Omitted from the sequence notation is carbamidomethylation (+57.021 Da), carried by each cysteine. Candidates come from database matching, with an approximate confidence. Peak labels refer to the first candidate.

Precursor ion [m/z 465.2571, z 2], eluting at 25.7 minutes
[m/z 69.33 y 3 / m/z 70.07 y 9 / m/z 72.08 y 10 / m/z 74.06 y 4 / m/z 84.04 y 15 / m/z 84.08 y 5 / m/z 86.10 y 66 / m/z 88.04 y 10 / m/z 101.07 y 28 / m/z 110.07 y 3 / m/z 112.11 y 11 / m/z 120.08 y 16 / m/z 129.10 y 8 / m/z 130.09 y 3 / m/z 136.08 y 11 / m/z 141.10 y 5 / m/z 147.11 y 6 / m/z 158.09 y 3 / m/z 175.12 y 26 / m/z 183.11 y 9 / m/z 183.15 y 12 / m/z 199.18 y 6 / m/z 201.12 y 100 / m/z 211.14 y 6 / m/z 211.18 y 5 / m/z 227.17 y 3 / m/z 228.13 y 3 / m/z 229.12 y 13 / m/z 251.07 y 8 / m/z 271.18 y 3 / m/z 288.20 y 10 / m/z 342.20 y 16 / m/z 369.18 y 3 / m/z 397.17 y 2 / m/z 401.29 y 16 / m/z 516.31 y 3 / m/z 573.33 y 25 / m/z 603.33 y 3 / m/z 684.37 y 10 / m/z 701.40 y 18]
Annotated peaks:
84.04: Q-NH3 immonium
86.10: L/I immonium
88.04: a1+
101.07: Q immonium
158.09: y1-NH3+
175.12: y1+
199.18: internal-LL-CO
201.12: a2+
227.17: internal-LL
229.12: b2+
271.18: y2-NH3+
288.20: y2+
342.20: y6-H2O++
397.17: b4-NH3+
401.29: y3+
516.31: y4+
573.33: y5+
684.37: y6-NH3+
701.40: y6+
Top candidate: DLQGDLLR
Assignment confidence: 0.99
Also possible: -
Mods: none
Formula: C39H68N12O14
Monoisotopic mass: 928.4978 Da
Share of listed intensity explained: 72%
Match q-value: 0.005
Observed mass: 928.500 Da
Order not fixed by the main ion series: D1-L2

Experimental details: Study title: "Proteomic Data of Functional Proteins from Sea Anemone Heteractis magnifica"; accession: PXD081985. Proteins were proteolysed with trypsin. The peptide ions were fragmented by HCD; the mass spectrometer was Q Exactive.